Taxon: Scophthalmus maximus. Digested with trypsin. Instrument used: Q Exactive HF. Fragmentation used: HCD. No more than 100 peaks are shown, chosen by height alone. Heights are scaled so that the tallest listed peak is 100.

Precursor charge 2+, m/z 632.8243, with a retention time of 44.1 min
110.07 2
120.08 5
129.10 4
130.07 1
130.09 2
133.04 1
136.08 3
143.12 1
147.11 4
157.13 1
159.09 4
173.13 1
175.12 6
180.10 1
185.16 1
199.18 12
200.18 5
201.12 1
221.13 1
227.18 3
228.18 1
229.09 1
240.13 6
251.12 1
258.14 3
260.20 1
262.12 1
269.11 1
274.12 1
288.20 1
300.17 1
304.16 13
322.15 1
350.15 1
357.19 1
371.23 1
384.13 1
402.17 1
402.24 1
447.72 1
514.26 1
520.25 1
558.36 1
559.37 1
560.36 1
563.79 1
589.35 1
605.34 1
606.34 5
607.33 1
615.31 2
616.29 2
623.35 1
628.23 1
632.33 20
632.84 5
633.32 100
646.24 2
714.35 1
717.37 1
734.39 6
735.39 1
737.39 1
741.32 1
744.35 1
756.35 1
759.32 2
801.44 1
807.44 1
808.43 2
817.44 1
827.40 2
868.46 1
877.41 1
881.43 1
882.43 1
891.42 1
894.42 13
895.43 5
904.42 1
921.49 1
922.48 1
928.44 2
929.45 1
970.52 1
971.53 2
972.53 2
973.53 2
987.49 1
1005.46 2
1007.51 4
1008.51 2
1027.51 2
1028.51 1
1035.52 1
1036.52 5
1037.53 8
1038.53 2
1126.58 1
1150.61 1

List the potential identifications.
GSLLC[Carbamidomethyl]QGFNIR
Match probability: 0.99

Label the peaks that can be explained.
F immonium 120.08, C(cam) immonium 133.04, y1 175.12, b3-H2O 240.13, b3 258.14, y2 288.20, b4 371.23, y3 402.24, y7(2+) 447.72, y5 606.34, y6-NH3 717.37, y6 734.39, y6+i 735.39, y7-NH3 877.41, y7 894.42, y7+i 895.43, y8 1007.51, y8+i 1008.51

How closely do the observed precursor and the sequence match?
The error is -4.2 ppm, given a calculated m/z of 632.8270.

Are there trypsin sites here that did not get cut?
The peptide contains none.